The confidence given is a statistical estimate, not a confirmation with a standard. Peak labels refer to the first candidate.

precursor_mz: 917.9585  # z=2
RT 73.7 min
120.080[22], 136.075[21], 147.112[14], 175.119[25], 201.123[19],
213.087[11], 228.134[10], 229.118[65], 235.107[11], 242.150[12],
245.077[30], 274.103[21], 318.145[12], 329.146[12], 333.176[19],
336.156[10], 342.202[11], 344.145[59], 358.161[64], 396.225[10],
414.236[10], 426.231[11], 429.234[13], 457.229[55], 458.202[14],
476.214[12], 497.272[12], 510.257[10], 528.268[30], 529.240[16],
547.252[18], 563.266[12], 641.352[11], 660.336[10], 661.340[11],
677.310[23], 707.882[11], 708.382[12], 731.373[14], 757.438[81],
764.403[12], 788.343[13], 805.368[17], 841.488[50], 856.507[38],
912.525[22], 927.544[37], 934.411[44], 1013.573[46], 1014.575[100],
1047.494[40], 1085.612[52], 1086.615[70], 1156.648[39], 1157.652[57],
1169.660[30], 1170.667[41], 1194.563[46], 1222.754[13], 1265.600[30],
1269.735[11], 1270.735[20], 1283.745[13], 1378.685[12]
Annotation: no assignments
Peptide: unidentified

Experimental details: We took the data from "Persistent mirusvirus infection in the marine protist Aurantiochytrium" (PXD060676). Conditions of this sample: organism: Aurantiochytrium limacinum; strain: ATCC MYA-1381. Digestion enzyme: trypsin. Instrument and fragmentation method: Orbitrap Fusion Lumos, HCD.